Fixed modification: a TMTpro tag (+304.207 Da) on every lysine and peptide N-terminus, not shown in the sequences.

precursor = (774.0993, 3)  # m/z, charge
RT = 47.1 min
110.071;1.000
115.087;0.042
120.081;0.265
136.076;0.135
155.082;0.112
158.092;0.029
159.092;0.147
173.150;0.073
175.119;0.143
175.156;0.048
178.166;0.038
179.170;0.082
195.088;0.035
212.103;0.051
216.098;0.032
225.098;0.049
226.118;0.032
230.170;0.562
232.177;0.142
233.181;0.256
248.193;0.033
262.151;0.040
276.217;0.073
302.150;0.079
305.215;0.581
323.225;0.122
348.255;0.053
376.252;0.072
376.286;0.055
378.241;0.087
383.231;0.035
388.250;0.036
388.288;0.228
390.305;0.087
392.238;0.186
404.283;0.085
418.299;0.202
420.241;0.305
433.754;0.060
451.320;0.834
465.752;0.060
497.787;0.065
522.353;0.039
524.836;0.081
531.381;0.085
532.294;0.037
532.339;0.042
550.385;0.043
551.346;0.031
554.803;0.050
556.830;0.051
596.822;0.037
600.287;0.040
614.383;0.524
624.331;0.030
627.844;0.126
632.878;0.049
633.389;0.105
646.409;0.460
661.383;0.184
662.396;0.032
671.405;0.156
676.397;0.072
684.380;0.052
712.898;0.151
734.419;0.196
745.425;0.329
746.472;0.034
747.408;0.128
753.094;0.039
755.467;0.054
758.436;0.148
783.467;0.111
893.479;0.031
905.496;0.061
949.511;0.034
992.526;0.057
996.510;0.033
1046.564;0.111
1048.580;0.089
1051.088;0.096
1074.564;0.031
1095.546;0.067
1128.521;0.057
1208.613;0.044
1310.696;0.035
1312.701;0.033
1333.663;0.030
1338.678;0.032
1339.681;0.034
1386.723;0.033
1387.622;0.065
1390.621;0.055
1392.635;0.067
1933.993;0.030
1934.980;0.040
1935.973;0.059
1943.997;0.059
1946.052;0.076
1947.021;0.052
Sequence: M[Oxidation]KVELCSFSGYK - confident, 99%
Molecular formula: C86[13C]21H173N17[15N]6O28S2
Monoisotopic mass: 2319.2788 Da
Mass error: -1.2 ppm
Bond coverage: 6 of 11
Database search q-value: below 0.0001
Protein match: Large ribosomal subunit protein eL24 (RPL24, P83731)
Protein positions: 1-12
Observed mass: 2319.276 Da
Identified fragments:
120.081: imm(F)
136.076: imm(Y)
305.215: whole tag
451.320: y(1)
556.830: b(4)^2+
614.383: y(2)
671.405: y(3)
758.436: y(4)
1095.546: y(7)

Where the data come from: The specimen is from Homo sapiens. Recorded for this sample: strain: LNCaP; material: nuclear lysate. Digestion enzyme: trypsin. The fragmentation method was HCD, and the measurements were made on Orbitrap Exploris 480.